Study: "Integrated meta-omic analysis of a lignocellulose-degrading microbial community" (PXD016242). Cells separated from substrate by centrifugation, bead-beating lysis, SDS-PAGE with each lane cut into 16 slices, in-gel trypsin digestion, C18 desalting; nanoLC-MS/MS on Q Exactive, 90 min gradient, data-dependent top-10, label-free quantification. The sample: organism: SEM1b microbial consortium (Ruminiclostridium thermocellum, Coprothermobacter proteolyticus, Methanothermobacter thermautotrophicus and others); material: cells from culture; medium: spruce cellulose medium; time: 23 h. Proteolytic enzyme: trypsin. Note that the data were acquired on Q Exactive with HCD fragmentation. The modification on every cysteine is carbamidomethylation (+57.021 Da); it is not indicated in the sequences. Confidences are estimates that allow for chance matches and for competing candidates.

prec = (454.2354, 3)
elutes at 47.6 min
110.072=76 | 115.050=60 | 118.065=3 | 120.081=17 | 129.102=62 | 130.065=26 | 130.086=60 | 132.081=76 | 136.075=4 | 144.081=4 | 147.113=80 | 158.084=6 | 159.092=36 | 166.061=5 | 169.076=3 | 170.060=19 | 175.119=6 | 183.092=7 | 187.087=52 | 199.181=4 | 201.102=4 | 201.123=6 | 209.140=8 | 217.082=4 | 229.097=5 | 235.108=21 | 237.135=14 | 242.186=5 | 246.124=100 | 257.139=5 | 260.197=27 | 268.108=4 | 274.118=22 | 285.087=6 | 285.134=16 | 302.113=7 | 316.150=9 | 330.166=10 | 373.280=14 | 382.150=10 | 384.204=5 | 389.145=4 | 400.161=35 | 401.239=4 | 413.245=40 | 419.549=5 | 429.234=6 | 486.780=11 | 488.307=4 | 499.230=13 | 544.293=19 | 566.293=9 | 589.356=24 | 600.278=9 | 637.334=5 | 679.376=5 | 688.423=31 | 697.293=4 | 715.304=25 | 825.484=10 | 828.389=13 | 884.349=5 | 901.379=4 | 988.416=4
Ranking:
1. SWDFHVTDILK (high)
Elemental formula: C64H93N15O18 | Theoretical neutral mass: 1359.6823 Da | Bond coverage: 10 of 10 | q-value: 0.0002 | From protein: Citramalate synthase (Cthe_2519, A3DIE2) | Residues: 119-129 | Protein's organism: Acetivibrio thermocellus | Precursor neutral mass: 1359.684 Da | Order taken from the database: none
Peak identities:
110.072=76 H immonium | 115.050=60 ? | 118.065=3 ? | 120.081=17 F immonium | 129.102=62 y1-H2O | 130.065=26 ? | 130.086=60 y1-NH3 | 132.081=76 ? | 136.075=4 ? | 144.081=4 ? | 147.113=80 y1 | 158.084=6 ? | 159.092=36 W immonium | 166.061=5 ? | 169.076=3 ? | 170.060=19 ? | 175.119=6 ? | 183.092=7 ? | 187.087=52 ? | 199.181=4 ? | 201.102=4 ? | 201.123=6 int. VT | 209.140=8 int. HV-CO | 217.082=4 int. TD | 229.097=5 ? | 235.108=21 ? | 237.135=14 int. HV | 242.186=5 y2-H2O | 246.124=100 a2 | 257.139=5 int. FH-CO | 260.197=27 y2 | 268.108=4 ? | 274.118=22 b2 | 285.087=6 ? | 285.134=16 int. FH | 302.113=7 int. WD | 316.150=9 int. VTD | 330.166=10 int. TDI | 373.280=14 y3 | 382.150=10 ? | 384.204=5 int. FHV | 389.145=4 b3 | 400.161=35 int. DFH | 401.239=4 ? | 413.245=40 y7^2 | 419.549=5 ? | 429.234=6 int. VTDI | 486.780=11 y8^2 | 488.307=4 y4 | 499.230=13 int. DFHV | 544.293=19 y9^2 | 566.293=9 ? | 589.356=24 y5 | 600.278=9 ? | 637.334=5 y10^2 | 679.376=5 ? | 688.423=31 y6 | 697.293=4 ? | 715.304=25 ? | 825.484=10 y7 | 828.389=13 ? | 884.349=5 ? | 901.379=4 ? | 988.416=4 b8